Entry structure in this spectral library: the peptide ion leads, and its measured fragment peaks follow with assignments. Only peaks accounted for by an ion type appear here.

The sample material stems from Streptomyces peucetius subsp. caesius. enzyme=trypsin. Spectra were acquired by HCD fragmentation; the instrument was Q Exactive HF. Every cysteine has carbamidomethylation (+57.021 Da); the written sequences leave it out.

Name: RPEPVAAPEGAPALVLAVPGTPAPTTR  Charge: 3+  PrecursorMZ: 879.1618
<pre>
• mass=185.128;height=3 <int. AL>
• mass=227.103;height=3 <int. PE>
• mass=240.134;height=5 <int. AAP>
• mass=268.165;height=3 <int. PVA>
• mass=282.181;height=11 <int. PAL>
• mass=284.125;height=6 <int. PEG>
• mass=297.155;height=4 <int. GAPA>
• mass=355.162;height=6 <int. APEG>
• mass=381.251;height=5 <int. PALV>
• mass=474.267;height=4 <y4>
• mass=502.760;height=3 <b10(2+)>
• mass=538.282;height=10 <b11(2+)>
• mass=586.807;height=6 <b12(2+)>
• mass=622.325;height=19 <b13(2+)>
• mass=642.358;height=10 <y6>
• mass=678.867;height=21 <b14(2+)>
• mass=721.400;height=7 <b7>
• mass=728.403;height=15 <b15(2+)>
• mass=784.948;height=5 <b16(2+)>
• mass=820.459;height=4 <b17(2+)>
• mass=897.479;height=100 <y9>
• mass=996.545;height=14 <y10>
• mass=1004.523;height=3 <b10>
• mass=1067.585;height=13 <y11>
• mass=1075.554;height=27 <b11>
• mass=1243.628;height=4 <b13>
• mass=1356.725;height=4 <b14>
</pre>
Posterior probability: 99%

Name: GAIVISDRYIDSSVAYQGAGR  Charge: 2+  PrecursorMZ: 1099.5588
<pre>
• mass=175.119;height=20 <y1>
• mass=242.151;height=19 <b3>
• mass=341.219;height=14 <b4>
• mass=360.198;height=8 <y4>
• mass=771.886;height=58 <y14(2+)>
• mass=812.464;height=12 <b8>
• mass=908.471;height=8 <y9>
• mass=995.491;height=100 <y10>
• mass=1090.560;height=17 <p-18(2+)>
• mass=1110.507;height=7 <y11>
• mass=1203.635;height=81 <b11>
• mass=1223.612;height=6 <y12>
• mass=1386.650;height=14 <y13>
• mass=1547.796;height=7 <b15>
</pre>
Posterior probability: 90%

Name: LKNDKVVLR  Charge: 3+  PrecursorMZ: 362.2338
<pre>
• mass=84.081;height=79 <K-17 immonium>
• mass=86.097;height=100 <L/I immonium>
• mass=112.088;height=15 <R-17 immonium>
• mass=158.092;height=10 <y1-17>
• mass=175.119;height=67 <y1>
• mass=242.187;height=13 <b2>
• mass=271.176;height=10 <y2-17>
• mass=288.204;height=21 <y2>
• mass=358.171;height=9 <int. KND>
• mass=387.271;height=48 <y3>
• mass=422.259;height=9 <y7(2+)>
• mass=457.239;height=9 <int. NDKV>
• mass=471.259;height=6 <b4>
• mass=477.791;height=12 <y8-17(2+)>
• mass=486.349;height=26 <y4>
• mass=614.434;height=10 <y5>
• mass=729.466;height=9 <y6>
• mass=843.511;height=7 <y7>
</pre>
Posterior probability: 99%

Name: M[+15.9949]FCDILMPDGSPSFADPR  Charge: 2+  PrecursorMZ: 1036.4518
<pre>
• mass=158.093;height=1 <y1-17>
• mass=175.119;height=10 <y1>
• mass=213.088;height=1 <int. PD>
• mass=254.162;height=2 <y2-18>
• mass=255.145;height=3 <y2-17>
• mass=267.117;height=6 <a2>
• mass=272.172;height=100 <y2>
• mass=276.065;height=3 <int. CD>
• mass=295.112;height=6 <b2>
• mass=308.104;height=1 <int. FC>
• mass=342.204;height=1 <int. DIL>
• mass=389.150;height=3 <int. CDI>
• mass=391.146;height=1 <b3-64>
• mass=455.140;height=6 <b3>
• mass=502.236;height=1 <int. CDIL>
• mass=506.169;height=3 <b4-64>
• mass=518.222;height=2 <int. PSFAD>
• mass=570.171;height=11 <b4>
• mass=605.309;height=1 <y5>
• mass=619.256;height=2 <b5-64>
• mass=655.256;height=3 <a5>
• mass=683.253;height=6 <b5>
• mass=732.335;height=2 <b6-64>
• mass=789.388;height=3 <y7>
• mass=796.334;height=3 <b6>
• mass=863.378;height=1 <b7-64>
• mass=933.445;height=9 <y9>
• mass=1145.527;height=18 <y11>
• mass=1276.578;height=5 <y12>
• mass=1389.635;height=3 <y13>
</pre>
Posterior probability: 99%

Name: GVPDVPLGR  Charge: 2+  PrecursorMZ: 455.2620
<pre>
• mass=70.066;height=39 <P immonium>
• mass=72.081;height=76 <V immonium>
• mass=86.097;height=23 <L/I immonium>
• mass=112.087;height=11 <R-17 immonium>
• mass=129.102;height=12 <a2>
• mass=158.092;height=9 <y1-17>
• mass=175.119;height=33 <y1>
• mass=221.642;height=8 <y4(2+)>
• mass=226.155;height=13 <a3>
• mass=232.141;height=7 <y2>
• mass=341.182;height=21 <a4>
• mass=345.225;height=8 <y3>
• mass=369.177;height=25 <b4>
• mass=425.251;height=7 <y4-17>
• mass=442.277;height=100 <y4>
• mass=446.258;height=11 <p-18(2+)>
• mass=541.346;height=36 <y5>
</pre>
Posterior probability: 98%